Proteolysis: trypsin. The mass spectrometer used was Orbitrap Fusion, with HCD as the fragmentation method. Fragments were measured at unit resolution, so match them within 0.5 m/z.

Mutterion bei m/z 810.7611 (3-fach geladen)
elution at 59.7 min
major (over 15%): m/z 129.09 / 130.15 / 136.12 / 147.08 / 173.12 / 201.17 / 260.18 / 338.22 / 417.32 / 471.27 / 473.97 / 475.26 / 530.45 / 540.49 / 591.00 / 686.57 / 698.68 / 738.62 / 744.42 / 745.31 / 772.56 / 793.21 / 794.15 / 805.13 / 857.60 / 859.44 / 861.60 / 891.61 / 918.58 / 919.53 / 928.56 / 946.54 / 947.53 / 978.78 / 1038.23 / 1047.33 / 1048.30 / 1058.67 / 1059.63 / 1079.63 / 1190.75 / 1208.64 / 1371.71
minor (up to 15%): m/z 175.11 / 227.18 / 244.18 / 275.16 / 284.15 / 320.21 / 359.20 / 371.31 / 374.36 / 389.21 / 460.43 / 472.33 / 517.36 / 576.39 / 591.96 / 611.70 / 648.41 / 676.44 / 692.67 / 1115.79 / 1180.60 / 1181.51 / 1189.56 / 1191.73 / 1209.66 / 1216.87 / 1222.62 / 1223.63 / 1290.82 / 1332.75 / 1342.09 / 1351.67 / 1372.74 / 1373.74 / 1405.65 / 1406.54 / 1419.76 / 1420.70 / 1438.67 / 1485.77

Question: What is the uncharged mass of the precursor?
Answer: By the relation M = (m/z − 1.00728) × 3, M is 2429.261 Da.

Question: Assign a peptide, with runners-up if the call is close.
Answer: SLHHTQELLYESTKDFLQLK
Estimated probability: 99%

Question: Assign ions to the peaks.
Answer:
ion	m/z
y1-H2O	129.09
imm(Y)	136.12
y1	147.08
a2	173.12
b2	201.17
y2	260.18
b3-H2O	320.21
b3	338.22
y3-NH3	371.31
b7^2+	417.32
b8^2+	473.97
b4	475.26
b9^2+	530.45
y9^2+	540.49
b5 or y14^3+	576.39
y5	648.41
b11^2+ or a6	676.44
y11^2+	686.57
y17^3+	698.68
y18^3+	744.42
parent-H2O^3+	805.13
y7	891.61
b8	946.54
b8 isotope	947.53
y16^2+	978.78
y17-H2O^2+	1038.23
y17^2+	1047.33
b9	1059.63
y9	1079.63
y18^2+	1115.79
y10	1208.64
y10 isotope	1209.66
b10	1222.62
b11	1351.67
y11	1371.71
y11 isotope	1372.74
b12-H2O	1420.70
b12	1438.67

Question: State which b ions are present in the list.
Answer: b2, b3, b4, b7, b8, b9, b10, b11 and b12.

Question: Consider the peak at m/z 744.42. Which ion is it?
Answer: Ion: y18^3+. m/z: 744.42. Corresponds to the last 18 residues (HHTQELLYESTKDFLQLK), charge 3+.

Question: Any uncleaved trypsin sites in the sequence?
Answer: Missed after K14; count 1.